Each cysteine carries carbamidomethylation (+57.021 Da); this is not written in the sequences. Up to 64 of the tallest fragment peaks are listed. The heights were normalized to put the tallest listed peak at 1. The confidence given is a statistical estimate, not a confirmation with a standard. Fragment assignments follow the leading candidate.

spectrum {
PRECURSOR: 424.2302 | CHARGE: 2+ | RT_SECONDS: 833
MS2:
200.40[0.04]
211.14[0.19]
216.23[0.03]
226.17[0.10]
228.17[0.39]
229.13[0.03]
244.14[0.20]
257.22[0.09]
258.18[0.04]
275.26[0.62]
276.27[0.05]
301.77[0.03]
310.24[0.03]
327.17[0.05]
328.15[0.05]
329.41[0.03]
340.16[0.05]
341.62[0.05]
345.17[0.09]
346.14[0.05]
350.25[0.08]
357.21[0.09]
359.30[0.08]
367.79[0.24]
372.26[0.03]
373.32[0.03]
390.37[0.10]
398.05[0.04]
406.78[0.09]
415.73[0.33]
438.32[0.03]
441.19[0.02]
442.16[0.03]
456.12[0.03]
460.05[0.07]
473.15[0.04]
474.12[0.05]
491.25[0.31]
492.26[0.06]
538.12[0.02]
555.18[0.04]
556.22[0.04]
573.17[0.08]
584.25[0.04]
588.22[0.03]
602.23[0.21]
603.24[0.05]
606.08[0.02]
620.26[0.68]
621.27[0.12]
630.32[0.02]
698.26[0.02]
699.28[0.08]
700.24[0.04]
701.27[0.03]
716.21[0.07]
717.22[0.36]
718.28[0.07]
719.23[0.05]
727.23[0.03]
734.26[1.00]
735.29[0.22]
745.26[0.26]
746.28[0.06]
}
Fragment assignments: 275.26 is y2, 390.37 is y3, 491.25 is y4, 620.26 is y5, 734.26 is y6, 367.79 is y6^2, 228.17 is b2, 357.21 is b3, 573.17 is b5, 257.22 is y2-H2O, 372.26 is y3-H2O, 602.23 is y5-H2O, 211.14 is b2-NH3, 340.16 is b3-NH3, 441.19 is b4-NH3, 555.18 is b5-H2O, 556.22 is b5-NH3, 492.26 is y4 13C, 621.27 is y5 13C, 735.29 is y6 13C
Ranking:
#1 LNETDKK: very high, 99%
Modifications: none; Monoisotopic mass: 846.4447 Da; Bond coverage: 5 of 6; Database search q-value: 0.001; From protein: Small ribosomal subunit protein uS19 (rpsS, P21476); Protein's organism: Bacillus subtilis; Measured neutral mass: 846.446 Da; Residues whose order the peaks leave open: none

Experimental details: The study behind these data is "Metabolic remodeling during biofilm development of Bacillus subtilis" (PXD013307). Derived from Bacillus subtilis subsp. subtilis NCIB 3610 = ATCC 6051 = DSM 10. Sample details: strain: NCIB 3610; material: pellicle biofilm cells; time: 28 h. Proteins were digested with trypsin. Fragmentation | HCD. Fragment tolerance: 0.5 m/z.